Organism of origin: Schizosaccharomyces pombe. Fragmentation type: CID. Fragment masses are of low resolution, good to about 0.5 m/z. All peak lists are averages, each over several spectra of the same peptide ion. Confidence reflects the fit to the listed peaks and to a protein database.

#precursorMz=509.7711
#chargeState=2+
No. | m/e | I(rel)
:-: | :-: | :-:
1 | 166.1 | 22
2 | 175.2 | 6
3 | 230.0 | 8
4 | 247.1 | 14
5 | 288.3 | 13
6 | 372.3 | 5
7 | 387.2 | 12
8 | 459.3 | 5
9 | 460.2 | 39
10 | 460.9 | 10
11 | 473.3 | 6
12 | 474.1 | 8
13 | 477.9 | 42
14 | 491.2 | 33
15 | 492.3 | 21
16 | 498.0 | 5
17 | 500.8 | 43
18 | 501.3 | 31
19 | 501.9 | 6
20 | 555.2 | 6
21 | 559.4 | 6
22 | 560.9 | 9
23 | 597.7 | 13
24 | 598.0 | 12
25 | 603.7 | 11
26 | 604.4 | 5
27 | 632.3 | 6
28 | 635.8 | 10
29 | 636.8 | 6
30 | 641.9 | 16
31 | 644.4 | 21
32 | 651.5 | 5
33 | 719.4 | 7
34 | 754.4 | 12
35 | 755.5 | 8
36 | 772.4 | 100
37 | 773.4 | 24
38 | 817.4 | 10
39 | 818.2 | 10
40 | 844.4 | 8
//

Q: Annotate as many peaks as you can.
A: 175.2 y_1 | 247.1 b_2 | 288.3 y_2 | 387.2 y_3 | 460.2 y_7^2 | 500.8 prec-H2O^2 | 632.3 b_5 | 644.4 y_5 | 754.4 y_6-H2O | 772.4 y_6 | 773.4 y_6+i | 844.4 b_7

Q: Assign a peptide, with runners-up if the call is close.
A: VM[+15.9949]QQEVLR - confident, 99%

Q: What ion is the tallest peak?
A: For m/z 772.4, the assignment is y_6: the last 6 residues (QQEVLR), charge 1+.